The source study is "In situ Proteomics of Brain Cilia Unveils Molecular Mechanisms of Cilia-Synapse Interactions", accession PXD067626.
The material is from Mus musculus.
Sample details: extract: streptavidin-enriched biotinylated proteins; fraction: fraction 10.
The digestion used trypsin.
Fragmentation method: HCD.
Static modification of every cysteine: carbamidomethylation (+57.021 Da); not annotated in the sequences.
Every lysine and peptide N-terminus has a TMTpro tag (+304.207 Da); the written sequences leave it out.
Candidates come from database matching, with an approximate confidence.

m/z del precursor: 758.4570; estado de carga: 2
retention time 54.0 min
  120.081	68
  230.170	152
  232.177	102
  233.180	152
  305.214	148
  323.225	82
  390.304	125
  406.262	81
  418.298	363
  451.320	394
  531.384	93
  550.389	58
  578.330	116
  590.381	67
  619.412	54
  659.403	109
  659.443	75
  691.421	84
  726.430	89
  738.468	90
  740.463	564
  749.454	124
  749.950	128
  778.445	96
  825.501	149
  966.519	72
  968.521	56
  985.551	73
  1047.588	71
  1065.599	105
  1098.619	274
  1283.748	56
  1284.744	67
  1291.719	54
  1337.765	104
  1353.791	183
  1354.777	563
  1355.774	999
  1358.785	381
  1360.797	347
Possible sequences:
#1 LCLSSTVK, probability 0.99
Elemental formula: C54[13C]14H120N12[15N]4O19S
Mass error: +0.5 ppm
Share of listed intensity explained: 34%
Backbone bonds with an ion: 6 of 7
Taxon: Mus musculus
Fragment assignments: 305.214 -> intact tag, 390.304 -> a1, 418.298 -> b1, 451.320 -> y1, 550.389 -> y2, 578.330 -> b2, 691.421 -> b3, 738.468 -> y4, 749.454 -> precursor-H2O++, 749.950 -> precursor-NH3++, 778.445 -> b4, 825.501 -> y5, 966.519 -> b6, 1047.588 -> b7-H2O, 1065.599 -> b7, 1098.619 -> y7